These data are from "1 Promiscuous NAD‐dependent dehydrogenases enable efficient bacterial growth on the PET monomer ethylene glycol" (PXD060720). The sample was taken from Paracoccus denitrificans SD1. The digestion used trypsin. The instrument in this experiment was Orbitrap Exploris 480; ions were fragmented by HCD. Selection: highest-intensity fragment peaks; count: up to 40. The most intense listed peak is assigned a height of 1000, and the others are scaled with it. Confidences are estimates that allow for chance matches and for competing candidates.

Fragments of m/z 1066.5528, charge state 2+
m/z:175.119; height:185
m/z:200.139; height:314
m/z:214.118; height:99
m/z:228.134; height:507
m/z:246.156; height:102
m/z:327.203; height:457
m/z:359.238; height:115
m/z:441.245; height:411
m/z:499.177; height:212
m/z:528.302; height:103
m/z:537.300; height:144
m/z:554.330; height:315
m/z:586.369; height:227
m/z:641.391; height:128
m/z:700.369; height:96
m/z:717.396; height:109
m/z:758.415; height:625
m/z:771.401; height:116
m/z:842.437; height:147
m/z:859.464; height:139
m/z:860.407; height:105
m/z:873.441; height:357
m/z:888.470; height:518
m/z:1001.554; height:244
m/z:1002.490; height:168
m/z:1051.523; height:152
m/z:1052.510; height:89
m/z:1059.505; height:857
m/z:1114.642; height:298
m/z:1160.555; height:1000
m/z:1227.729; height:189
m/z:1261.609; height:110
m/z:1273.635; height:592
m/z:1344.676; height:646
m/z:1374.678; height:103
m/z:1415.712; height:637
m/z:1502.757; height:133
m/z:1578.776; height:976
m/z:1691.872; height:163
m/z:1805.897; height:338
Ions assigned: 175.119 [y1], 200.139 [a2], 214.118 [int VN], 228.134 [b2], 246.156 [y2], 327.203 [b3], 359.238 [y3], 441.245 [b4], 537.300 [b5-NH3], 554.330 [b5], 586.369 [y5], 700.369 [b6-NH3], 717.396 [b6], 758.415 [y7], 771.401 [b7-NH3], 842.437 [b8-NH3], 859.464 [b8], 873.441 [y8], 1002.490 [y9], 1059.505 [y10], 1160.555 [y11], 1273.635 [y12], 1344.676 [y13], 1374.678 [b13], 1415.712 [y14], 1578.776 [y15], 1691.872 [y16], 1805.897 [y17]
Call: NLVNIYAALTGEN(deam)GDQVLAR
Assignment confidence: almost certain
Molecular formula: C92H150N26O32
Calculated monoisotopic mass: 2131.0909 Da
Intensity explained: 81%
Bonds covered: 16 of 19
Source protein: Tryptophan--tRNA ligase (trpS, A1B925)
Position in protein: 250-269
Species: Paracoccus denitrificans
Order taken from the database: N1-L2, G14-D15, Q16-V17